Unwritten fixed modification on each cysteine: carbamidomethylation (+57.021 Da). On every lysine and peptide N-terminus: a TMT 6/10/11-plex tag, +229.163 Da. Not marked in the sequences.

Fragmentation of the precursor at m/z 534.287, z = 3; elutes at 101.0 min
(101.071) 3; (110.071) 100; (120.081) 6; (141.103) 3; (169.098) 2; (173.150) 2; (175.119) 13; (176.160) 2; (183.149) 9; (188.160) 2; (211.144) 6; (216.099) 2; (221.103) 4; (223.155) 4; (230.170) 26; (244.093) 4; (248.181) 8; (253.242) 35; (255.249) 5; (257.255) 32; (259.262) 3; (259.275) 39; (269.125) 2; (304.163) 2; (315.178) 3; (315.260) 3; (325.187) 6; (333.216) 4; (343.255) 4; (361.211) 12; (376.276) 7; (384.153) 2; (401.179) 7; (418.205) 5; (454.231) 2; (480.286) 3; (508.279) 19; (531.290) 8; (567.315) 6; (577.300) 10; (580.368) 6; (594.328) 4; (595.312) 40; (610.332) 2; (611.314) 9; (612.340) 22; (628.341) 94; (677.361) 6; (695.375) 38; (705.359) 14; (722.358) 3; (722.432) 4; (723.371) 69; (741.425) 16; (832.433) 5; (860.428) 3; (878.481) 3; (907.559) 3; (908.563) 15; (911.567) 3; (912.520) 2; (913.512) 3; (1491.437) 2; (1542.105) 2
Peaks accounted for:
| m/z | ion |
|---|---|
| 175.12 | y1 +R |
| 304.16 | y2 +E |
| 418.21 | y3 +N |
| 531.29 | y4 +L |
| 628.34 | y5 +P |
| 741.43 | y6 +L |
| 878.48 | y7 +H |
| 361.21 | b1 +M |
| 508.28 | b2 +F |
| 595.31 | b3 +S |
| 723.37 | b4 +Q |
| 860.43 | b5 +H |
| 401.18 | y3-17 |
| 610.33 | y5-18 |
| 611.31 | y5-17 |
| 577.30 | b3-18 |
| 705.36 | b4-18 |
| 333.22 | a1 |
| 480.29 | a2 |
| 567.32 | a3 |
| 695.38 | a4 |
| 832.43 | a5 |
| 183.15 | LP-28 internal |
| 211.14 | LP internal |
| 216.10 | SQ internal |
| 244.09 | NE internal |
| 325.19 | PLN internal |
| 454.23 | PLNE internal |
| 101.07 | imm(Q) |
| 110.07 | imm(H) |
| 120.08 | imm(F) |
| 230.17 | tag ion |
Shortlist: {"MFSQHLPLNER": 0.99}
Formula: C68[13C]4H114N19[15N]O19S
Explained intensity: 70%

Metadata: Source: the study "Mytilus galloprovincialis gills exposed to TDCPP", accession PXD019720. The sample originates from Mytilus galloprovincialis. Digestion enzyme: trypsin. Acquisition instrument: LTQ Orbitrap Elite.